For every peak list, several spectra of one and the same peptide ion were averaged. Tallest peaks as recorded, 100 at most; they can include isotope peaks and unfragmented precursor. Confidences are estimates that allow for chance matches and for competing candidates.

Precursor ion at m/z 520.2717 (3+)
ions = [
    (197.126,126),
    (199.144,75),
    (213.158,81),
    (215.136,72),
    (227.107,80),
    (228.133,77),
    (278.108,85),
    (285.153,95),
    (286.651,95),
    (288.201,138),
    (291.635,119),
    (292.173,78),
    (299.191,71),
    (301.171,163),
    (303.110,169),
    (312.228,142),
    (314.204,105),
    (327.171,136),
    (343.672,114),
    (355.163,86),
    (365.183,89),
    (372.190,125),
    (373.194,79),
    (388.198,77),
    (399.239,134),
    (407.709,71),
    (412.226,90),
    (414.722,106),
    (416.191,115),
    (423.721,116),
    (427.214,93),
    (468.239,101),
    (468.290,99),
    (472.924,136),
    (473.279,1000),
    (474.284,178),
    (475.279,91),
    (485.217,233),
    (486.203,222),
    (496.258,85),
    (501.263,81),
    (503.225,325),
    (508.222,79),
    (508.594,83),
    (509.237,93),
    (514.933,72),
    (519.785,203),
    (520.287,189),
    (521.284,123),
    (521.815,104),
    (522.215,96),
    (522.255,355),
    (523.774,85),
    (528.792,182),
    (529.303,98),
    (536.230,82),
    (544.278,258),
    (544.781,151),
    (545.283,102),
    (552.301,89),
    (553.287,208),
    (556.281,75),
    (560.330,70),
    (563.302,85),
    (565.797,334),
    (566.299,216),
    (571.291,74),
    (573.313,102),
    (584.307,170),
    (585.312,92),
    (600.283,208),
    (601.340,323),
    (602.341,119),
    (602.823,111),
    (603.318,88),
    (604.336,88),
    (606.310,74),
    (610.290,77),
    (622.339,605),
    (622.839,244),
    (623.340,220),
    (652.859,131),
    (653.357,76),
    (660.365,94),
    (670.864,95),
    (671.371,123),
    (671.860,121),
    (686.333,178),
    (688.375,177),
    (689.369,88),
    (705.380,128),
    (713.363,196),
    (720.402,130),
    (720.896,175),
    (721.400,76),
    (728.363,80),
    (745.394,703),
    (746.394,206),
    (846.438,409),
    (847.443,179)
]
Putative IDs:
1) MGNLSPLTGSQGQIR [0.99]
Formula: C64H111N21O22S
Monoisotopic mass: 1557.7933 Da
Share of listed intensity explained: 46%
Cleavages seen: 10 of 14
Residues the ladder does not order: M1-N3, G12-Q13, I14-R15
Peak labels: 288.201 (y2), 473.279 (y4), 601.340 (y5), 301.171 (y5++), 688.375 (y6), 745.394 (y7), 846.438 (y8), 423.721 (y8++), 528.792 (y10++), 303.110 (b3), 416.191 (b4), 503.225 (b5), 600.283 (b6), 713.363 (b7), 399.239 (y3-NH3), 584.307 (y5-NH3), 728.363 (y7-NH3), 414.722 (y8-H2O++), 563.302 (y11-H2O++), 705.380 (y14-H2O++), 485.217 (b5-H2O), 486.203 (b5-NH3), 388.198 (a4), 197.126 (int. LT-H2O), 215.136 (int. LT), 228.133 (int. NL), 285.153 (int. GNL), 372.190 (int. GNLS), 474.284 (y4 M+1), 475.279 (y4 M+2), 585.312 (y5-NH3 M+1), 602.341 (y5 M+1), 689.369 (y6 M+1), 746.394 (y7 M+1), 847.443 (y8 M+1)

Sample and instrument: This sample is of Zea mays origin. Frag. method: CID.